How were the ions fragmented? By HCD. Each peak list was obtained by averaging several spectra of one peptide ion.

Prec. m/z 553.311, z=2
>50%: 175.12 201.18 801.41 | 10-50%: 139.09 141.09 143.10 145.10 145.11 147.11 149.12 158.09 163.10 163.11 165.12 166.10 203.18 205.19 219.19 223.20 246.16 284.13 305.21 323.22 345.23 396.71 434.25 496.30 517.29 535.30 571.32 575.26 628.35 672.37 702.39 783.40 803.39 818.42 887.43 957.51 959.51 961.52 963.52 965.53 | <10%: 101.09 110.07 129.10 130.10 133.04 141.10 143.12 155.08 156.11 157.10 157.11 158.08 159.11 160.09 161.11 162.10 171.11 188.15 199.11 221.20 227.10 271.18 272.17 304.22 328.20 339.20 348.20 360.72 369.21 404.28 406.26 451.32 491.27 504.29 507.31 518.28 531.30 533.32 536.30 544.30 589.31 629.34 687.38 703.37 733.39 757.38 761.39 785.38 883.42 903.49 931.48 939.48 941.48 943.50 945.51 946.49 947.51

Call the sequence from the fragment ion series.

In neutral form, the 2+ precursor at m/z 553.311 has a mass of 1104.607 Da.

y ladder as read from the C-terminus, with water plus a proton (19.018) as the base:
y1 175.12: +156.10 = R
y3 345.23: +170.11 = a gap that could be A + V, or G + L/I
y5 571.32: +226.09 = a gap that could be E + P
y6 672.37: +101.05 = T
Between the last y ion and the whole peptide (MH+): 433.24 = E with the terminal +304.21

b ions: N-terminus first, starting mass one proton (1.007):
b1 434.25: +433.24 = E with the terminal +304.21
b2 535.30: +101.05 = T
b4 761.39: +226.09 = a gap that could be E + P
b5 818.42: +57.03 = G
b6 931.48: +113.06 = L/I
From the last b ion up to MH+ less water: 156.12 = R

So far the sequence reads [iTRAQ8plex]-ET{226.09}GLR, with masses in place of the unread parts. Mass does not tell L from I, so L stands for either.

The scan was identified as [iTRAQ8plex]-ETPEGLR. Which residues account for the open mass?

226.09 = PE (calculated 226.095)
The peptide's calculated mass is 1104.608 Da.

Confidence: 0.98
Peak assignments:
  175.12 y1
  345.23 y3
  571.32 y5
  672.37 y6
  434.25 b1
  535.30 b2
  761.39 b4
  818.42 b5
  931.48 b6
  157.11 y1-H2O
  158.09 y1-NH3
  271.18 y2-NH3
  328.20 y3-NH3
  517.29 b2-H2O
  406.26 a1
  507.31 a2
  733.39 a4
  544.30 p-H2O++
  284.13 internal PEG
  305.21 whole tag
  536.30 b2 M+1